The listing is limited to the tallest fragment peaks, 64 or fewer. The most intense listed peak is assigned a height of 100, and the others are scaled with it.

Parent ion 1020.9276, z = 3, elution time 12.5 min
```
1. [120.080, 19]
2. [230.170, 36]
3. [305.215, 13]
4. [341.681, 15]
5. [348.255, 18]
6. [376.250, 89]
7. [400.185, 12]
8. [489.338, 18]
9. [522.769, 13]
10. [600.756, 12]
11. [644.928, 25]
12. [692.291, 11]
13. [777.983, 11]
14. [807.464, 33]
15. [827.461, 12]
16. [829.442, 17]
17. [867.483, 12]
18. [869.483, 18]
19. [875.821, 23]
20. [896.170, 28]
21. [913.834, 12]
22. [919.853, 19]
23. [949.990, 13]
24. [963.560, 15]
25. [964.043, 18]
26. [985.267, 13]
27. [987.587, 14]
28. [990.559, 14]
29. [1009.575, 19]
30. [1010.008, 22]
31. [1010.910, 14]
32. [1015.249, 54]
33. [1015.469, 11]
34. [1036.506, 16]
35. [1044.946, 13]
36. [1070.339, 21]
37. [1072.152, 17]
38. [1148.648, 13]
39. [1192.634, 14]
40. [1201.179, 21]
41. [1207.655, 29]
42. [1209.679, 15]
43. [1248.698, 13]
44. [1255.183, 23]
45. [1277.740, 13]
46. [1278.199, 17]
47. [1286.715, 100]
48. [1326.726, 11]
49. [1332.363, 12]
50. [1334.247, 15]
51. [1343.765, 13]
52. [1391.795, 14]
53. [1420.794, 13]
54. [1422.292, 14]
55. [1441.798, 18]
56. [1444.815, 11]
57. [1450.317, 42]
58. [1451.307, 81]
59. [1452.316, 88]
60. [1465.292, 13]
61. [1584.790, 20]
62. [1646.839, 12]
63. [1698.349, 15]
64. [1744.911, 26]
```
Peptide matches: not identified
Precursor neutral mass: 3059.761 Da

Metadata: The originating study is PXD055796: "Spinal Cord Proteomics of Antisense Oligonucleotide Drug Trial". The analysed material came from Homo sapiens. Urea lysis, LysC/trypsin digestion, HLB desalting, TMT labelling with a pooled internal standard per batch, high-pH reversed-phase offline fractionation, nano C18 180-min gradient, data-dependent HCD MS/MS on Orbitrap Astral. The sample: run type: fraction series; material: spinal cord tissue; extract: high-pH reversed-phase peptide fraction; fraction: 43. Digestion of the proteins employed trypsin. Data were collected with HCD fragmentation on Orbitrap Astral.